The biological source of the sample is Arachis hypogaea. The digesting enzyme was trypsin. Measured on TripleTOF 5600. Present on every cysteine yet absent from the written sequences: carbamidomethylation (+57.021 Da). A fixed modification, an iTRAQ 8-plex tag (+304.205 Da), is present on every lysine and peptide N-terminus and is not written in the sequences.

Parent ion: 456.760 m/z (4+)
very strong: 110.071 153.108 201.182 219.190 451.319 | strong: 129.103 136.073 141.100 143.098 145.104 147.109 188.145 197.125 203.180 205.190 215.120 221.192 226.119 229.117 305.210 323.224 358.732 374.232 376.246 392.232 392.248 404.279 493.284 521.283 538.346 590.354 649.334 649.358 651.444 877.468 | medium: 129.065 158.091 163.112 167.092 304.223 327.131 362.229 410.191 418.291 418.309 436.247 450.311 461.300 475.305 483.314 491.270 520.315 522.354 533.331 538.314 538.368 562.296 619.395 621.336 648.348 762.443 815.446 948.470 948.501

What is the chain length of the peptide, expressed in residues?
11 residues in total.

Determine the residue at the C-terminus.
It is lysine (K).

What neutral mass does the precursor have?
From (m/z − 1.00728) × 4 we get 1823.011 Da.

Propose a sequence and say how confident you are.
SEQIDAPQLSK, probability 0.99

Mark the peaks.
* 451.319 = y1
* 538.346 = y2
* 651.444 = y3
* 392.248 = b1
* 521.283 = b2
* 649.358 = b3
* 762.443 = b4
* 877.468 = b5
* 948.501 = b6
* 493.284 = a2

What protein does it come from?
Vesicle-fusing ATPase (Ahy_B03g063224, A0A444ZWR3), residues 125 to 135; it is shared, with other genes numbering 1.

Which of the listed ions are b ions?
b1, b2, b3, b4, b5 and b6.

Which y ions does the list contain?
y1, y2 and y3.

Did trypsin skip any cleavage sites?
No, none.